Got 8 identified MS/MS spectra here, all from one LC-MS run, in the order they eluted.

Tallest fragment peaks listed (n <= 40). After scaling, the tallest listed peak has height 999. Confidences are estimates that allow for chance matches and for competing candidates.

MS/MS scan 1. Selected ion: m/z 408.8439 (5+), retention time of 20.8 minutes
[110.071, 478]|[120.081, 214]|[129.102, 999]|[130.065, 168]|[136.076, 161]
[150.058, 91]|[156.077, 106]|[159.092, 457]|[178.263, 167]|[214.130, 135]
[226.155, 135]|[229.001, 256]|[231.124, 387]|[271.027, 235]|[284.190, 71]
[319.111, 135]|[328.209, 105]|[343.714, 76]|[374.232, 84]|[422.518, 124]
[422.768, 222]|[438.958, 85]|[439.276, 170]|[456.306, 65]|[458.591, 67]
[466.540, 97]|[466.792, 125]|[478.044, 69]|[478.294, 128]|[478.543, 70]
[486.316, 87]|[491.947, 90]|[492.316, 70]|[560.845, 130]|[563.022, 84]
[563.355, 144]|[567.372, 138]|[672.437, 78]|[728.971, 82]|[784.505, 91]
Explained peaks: 150.058 is y_1+ +M, 491.947 is y_12+++, 214.130 is b_2+ +RG, 439.276 is b_4+ +PK, 567.372 is b_5+ +K, 284.190 is b_5++, 784.505 is b_14++, 343.714 is b_6-H2O++, 110.071 is imm. H, 159.092 is imm. W
Ranked matches:
* RGPKKHLKRVAAPKHWM [0.90]
Theoretical neutral mass: 2039.1840 Da | Precursor error: -0.4 ppm | Backbone bonds with an ion: 5 of 16 | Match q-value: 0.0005

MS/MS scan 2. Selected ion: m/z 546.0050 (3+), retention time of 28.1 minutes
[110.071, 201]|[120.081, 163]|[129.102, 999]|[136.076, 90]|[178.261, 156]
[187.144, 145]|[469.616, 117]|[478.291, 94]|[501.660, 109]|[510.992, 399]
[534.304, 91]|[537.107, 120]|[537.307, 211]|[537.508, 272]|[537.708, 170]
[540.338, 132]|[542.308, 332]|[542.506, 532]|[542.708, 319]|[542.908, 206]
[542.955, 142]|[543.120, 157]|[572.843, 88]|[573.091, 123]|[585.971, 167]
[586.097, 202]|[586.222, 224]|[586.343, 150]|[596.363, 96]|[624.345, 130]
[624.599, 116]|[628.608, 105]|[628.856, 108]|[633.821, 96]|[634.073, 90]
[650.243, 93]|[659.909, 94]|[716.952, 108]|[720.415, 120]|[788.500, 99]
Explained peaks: 788.500 is y_7+, 478.291 is b_4+, 720.415 is b_6+ +IE, 659.909 is b_11++, 540.338 is precursor-NH3+++, 110.071 is imm. H
Ranked matches:
* ARHLIEKSVRKIVS [0.90]
Theoretical neutral mass: 1634.9944 Da | Precursor error: -0.8 ppm | Backbone bonds with an ion: 4 of 13 | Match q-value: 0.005

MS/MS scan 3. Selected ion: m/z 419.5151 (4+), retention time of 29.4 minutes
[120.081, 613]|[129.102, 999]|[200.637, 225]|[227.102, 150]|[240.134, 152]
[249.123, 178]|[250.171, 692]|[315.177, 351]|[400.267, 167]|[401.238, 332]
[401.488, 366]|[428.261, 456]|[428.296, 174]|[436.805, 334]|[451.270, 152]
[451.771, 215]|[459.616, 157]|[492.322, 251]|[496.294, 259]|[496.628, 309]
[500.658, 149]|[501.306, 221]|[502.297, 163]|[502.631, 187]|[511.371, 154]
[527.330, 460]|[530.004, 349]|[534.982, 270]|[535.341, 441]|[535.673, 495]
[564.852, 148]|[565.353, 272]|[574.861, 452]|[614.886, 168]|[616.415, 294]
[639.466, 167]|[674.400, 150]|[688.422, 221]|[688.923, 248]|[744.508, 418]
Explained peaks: 616.415 is y_5+, 744.508 is y_6+ +K, 436.805 is y_7++ +K, 574.861 is y_9++ +FE, 535.341 is y_13+++, 315.177 is b_3+ +ASR, 428.261 is b_4+ +I, 527.330 is b_5+ +V, 674.400 is b_6+ +F, 428.296 is y_7-NH3++, 492.322 is y_8-H2O++, 400.267 is a_4+, 511.371 is int KLRI, 120.081 is imm. F, 535.673 is y_13+++ iso1
Ranked matches:
* ASRIVFEKKLRIKS [0.99]
Theoretical neutral mass: 1674.0305 Da | Precursor error: +0.5 ppm | Backbone bonds with an ion: 8 of 13 | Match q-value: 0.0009

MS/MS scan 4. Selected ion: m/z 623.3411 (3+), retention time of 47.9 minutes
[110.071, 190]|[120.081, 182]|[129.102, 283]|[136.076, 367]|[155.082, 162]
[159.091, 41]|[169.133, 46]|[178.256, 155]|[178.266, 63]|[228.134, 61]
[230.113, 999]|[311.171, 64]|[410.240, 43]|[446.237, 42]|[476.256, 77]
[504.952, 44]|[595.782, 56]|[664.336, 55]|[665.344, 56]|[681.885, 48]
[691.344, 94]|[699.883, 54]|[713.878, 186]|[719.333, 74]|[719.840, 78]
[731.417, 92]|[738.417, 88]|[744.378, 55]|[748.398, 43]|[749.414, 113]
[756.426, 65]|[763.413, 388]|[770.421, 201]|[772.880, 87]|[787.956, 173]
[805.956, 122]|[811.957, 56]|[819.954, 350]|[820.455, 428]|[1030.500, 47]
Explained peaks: 230.113 is y_3+ +PGG, 311.171 is b_4+, 410.240 is b_5+ +V, 713.878 is b_14++, 763.413 is b_15++ +V, 819.954 is b_16++ +I, 770.421 is y_15-H2O++, 169.133 is a_2+, 820.455 is b_16++ iso1
Ranked matches:
* VPGGVKTIEANGRM(ox)VIPGG [0.90]
Theoretical neutral mass: 1866.9986 Da | Precursor error: +1.6 ppm | Backbone bonds with an ion: 5 of 18 | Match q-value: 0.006

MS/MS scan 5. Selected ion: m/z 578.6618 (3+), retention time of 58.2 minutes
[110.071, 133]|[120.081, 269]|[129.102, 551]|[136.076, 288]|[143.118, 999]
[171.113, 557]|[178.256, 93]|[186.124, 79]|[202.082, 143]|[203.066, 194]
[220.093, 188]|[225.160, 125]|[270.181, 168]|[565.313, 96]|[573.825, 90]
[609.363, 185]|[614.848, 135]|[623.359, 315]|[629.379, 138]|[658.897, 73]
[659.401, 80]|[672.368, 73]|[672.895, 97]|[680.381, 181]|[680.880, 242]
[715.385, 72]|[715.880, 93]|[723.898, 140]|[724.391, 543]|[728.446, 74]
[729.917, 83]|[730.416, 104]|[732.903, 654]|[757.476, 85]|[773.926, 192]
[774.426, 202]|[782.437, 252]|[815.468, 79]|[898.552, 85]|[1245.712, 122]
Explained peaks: 220.093 is y_2+ +NS, 732.903 is y_12++, 782.437 is y_13++ +V, 171.113 is b_2+ +GI, 270.181 is b_3+ +V, 898.552 is b_8+, 202.082 is y_2-H2O+, 203.066 is y_2-NH3+, 723.898 is y_12-H2O++, 724.391 is y_12-NH3++, 773.926 is y_13-NH3++, 143.118 is a_2+, 629.379 is int PLRYV, 757.476 is int PLRYVK, 120.081 is imm. F, 136.076 is imm. Y, 774.426 is y_13-NH3++ iso1
Ranked matches:
* GIVPLRYVKFQNVNS [0.90]
Theoretical neutral mass: 1732.9624 Da | Precursor error: +0.7 ppm | Backbone bonds with an ion: 4 of 14 | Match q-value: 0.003

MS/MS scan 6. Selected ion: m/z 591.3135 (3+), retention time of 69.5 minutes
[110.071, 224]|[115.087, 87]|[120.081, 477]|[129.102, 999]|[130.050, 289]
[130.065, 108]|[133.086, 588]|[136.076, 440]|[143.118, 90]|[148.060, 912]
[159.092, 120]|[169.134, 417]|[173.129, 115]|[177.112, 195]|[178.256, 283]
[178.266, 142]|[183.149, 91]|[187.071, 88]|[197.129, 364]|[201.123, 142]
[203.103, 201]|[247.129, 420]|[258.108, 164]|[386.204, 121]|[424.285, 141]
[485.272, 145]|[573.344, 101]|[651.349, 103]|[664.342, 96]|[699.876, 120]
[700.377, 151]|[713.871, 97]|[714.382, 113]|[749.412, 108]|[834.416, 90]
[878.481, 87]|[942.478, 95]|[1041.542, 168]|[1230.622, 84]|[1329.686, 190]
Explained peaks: 148.060 is y_1+ +E, 247.129 is y_2+ +V, 197.129 is b_2+ +VP, 878.481 is b_8+, 1041.542 is b_9+ +Y, 713.871 is b_13++, 130.050 is y_1-H2O+, 573.344 is b_6-H2O+, 169.134 is a_2+, 258.108 is int DAA, 386.204 is int KDAA, 136.076 is imm. Y, 159.092 is imm. W
Ranked matches:
* VPPPSITWYKDAAVVE [0.90]
Theoretical neutral mass: 1770.9192 Da | Precursor error: -0.3 ppm | Backbone bonds with an ion: 6 of 15 | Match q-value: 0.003

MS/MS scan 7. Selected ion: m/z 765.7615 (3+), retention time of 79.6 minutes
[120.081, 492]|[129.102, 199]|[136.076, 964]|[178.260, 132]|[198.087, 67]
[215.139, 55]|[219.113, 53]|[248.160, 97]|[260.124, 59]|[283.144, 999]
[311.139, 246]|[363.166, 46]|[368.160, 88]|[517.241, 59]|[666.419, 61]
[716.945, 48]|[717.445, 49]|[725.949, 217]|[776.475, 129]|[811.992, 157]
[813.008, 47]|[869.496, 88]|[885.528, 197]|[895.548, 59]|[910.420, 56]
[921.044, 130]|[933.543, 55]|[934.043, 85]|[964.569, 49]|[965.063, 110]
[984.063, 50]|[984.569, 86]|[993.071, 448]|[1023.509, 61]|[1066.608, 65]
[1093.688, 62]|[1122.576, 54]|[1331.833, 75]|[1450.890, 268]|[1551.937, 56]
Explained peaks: 248.160 is y_2+ +KT, 895.548 is y_7+, 1093.688 is y_9+ +VV, 1450.890 is y_12+ +PFL, 725.949 is y_12++, 1551.937 is y_13+ +T, 776.475 is y_13++, 811.992 is y_14++ +A, 885.528 is y_15++ +F, 921.044 is y_16++ +A, 964.569 is y_17++ +S, 993.071 is y_18++ +G, 1066.608 is y_19++ +F, 311.139 is b_2+ +YF, 368.160 is b_3+ +G, 716.945 is y_12-H2O++, 984.063 is y_18-H2O++, 283.144 is a_2+, 219.113 is int AF, 363.166 is int FGSA, 120.081 is imm. F, 136.076 is imm. Y, 717.445 is y_12-H2O++ iso1, 965.063 is y_17++ iso1, 984.569 is y_18-H2O++ iso1
Ranked matches:
* YFGSAFATPFLVVRHQLLKT [0.99]
Theoretical neutral mass: 2294.2576 Da | Precursor error: +2.2 ppm | Backbone bonds with an ion: 11 of 19 | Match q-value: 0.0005

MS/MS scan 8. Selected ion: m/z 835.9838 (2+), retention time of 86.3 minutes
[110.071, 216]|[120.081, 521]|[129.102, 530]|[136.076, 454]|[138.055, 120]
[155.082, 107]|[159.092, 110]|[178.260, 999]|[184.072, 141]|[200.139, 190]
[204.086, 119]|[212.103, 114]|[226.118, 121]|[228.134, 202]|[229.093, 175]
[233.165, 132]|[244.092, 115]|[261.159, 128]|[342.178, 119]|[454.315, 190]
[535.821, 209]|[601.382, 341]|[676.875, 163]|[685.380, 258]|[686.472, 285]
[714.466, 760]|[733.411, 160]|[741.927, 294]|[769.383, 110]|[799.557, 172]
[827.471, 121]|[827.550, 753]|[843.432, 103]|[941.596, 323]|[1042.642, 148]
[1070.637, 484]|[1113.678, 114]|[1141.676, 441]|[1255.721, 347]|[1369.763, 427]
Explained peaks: 454.315 is b_4+, 601.382 is b_5+ +F, 714.466 is b_6+ +I, 827.550 is b_7+ +L, 941.596 is b_8+ +N, 1070.637 is b_9+ +E, 535.821 is b_9++, 1141.676 is b_10+ +A, 1255.721 is b_11+ +N, 1369.763 is b_12+ +N, 685.380 is b_12++, 741.927 is b_13++ +L, 676.875 is b_12-NH3++, 733.411 is b_13-NH3++, 686.472 is a_6+, 799.557 is a_7+, 1042.642 is a_9+, 1113.678 is a_10+, 827.471 is precursor-NH3++, 200.139 is int LN-CO, 228.134 is int LN, 229.093 is int NN, 233.165 is int IF-CO, 244.092 is int NE, 261.159 is int IF, 342.178 is int NNL, 120.081 is imm. F
Ranked matches:
* LRAIFILNEANNLGL [0.99]
Theoretical neutral mass: 1669.9515 Da | Precursor error: +0.9 ppm | Backbone bonds with an ion: 10 of 14 | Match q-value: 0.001

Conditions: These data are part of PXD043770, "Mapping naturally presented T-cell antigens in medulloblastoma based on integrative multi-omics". The sample analysed here came from Homo sapiens. Sample conditions: material: brain tumor tissue; clinical group: medulloblastoma; extract: HLA class II immunoprecipitation (Tü39 and L243). Protease: none. Recorded with HCD fragmentation (instrument: Orbitrap Fusion Lumos).